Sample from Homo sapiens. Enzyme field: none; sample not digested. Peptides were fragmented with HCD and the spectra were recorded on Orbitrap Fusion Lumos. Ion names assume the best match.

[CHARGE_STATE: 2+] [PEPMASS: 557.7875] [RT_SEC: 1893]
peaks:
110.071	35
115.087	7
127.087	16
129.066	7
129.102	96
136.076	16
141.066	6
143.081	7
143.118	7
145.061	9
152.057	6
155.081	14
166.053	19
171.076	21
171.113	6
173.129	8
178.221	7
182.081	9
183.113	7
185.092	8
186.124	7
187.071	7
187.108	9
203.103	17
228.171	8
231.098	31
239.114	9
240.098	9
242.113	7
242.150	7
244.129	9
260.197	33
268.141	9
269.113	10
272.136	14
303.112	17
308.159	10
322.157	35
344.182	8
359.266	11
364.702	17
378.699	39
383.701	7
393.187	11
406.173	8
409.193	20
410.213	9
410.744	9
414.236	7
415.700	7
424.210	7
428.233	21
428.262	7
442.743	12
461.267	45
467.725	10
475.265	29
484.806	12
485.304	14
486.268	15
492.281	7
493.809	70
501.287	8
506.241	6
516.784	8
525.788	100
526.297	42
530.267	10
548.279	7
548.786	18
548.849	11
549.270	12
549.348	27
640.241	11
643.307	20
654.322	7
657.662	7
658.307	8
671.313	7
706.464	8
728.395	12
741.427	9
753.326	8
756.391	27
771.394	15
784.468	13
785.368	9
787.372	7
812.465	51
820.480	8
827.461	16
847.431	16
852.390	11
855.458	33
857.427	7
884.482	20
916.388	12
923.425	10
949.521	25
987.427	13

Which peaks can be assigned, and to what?
166.053 is y1 +M[+15.9949]; 303.112 is y2 +H; 658.307 is y5 +RQA; 771.394 is y6 +L; 884.482 is y7 +L; 442.743 is y7++; 231.098 is b2 +TE; 344.182 is b3 +L; 741.427 is b6 +LRQ; 812.465 is b7 +A; 949.521 is b8 +H; 475.265 is b8++; 239.114 is y2-CH4SO; 820.480 is y7-CH4SO; 410.744 is y7-CH4SO++; 203.103 is a2; 784.468 is a7; 525.788 is parent-CH4SO++; 548.786 is parent-H2O++; 549.270 is parent-NH3++; 110.071 is imm. H

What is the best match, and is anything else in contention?
TELLRQAHM[+15.9949] (99%)

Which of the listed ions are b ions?
b2, b3, b6, b7 and b8.

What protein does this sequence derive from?
A-kinase anchor protein 9 (AKAP9, Q99996), residues 1605 to 1613.

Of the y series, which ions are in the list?
y1, y2, y5, y6 and y7.

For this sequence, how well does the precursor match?
Using the theoretical m/z of 557.7873, one obtains an error of +0.3 ppm.